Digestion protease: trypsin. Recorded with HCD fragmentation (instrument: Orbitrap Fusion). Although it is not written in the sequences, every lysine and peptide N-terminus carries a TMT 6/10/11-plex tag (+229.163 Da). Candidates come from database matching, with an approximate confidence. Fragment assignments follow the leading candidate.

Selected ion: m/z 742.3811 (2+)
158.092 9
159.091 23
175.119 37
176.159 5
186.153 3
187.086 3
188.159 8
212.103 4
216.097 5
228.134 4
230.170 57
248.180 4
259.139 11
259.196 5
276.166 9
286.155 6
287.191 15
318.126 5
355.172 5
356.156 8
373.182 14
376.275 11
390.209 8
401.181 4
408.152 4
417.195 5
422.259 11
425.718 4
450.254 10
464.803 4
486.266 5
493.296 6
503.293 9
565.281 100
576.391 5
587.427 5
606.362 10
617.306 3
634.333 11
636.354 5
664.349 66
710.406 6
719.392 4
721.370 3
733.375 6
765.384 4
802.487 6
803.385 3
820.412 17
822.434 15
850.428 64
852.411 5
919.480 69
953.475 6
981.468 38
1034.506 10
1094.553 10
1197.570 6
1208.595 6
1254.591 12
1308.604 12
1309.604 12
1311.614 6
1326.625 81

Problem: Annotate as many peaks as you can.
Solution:
565.28  b3
919.48  y7
664.35  b4
850.43  b5
230.17  intact tag
981.47  b6
175.12  y1
159.09  Imm-W
820.41  y6
287.19  b1
822.43  a5
373.18  y3-NH3
422.26  a2
259.14  y2-NH3
634.33  y5
1094.55  b7
450.25  b2
1034.51  y8
276.17  y2
158.09  y1-NH3
503.29  y4
390.21  y3
286.16  internal VW
953.48  a6
733.38  precursor-H2O 2+
1197.57  y9
1208.60  b8
216.10  internal NT
259.20  a1
636.35  a4
417.20  internal VWM
318.13  internal WM
486.27  y4-NH3
401.18  internal DVW
228.13  internal LN
617.31  y5-NH3
803.39  y6-NH3

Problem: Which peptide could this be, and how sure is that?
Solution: GYDVWMLNTR (confident)

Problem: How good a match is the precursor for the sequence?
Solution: The theoretical m/z is 742.3819, which gives an error of -1.1 ppm.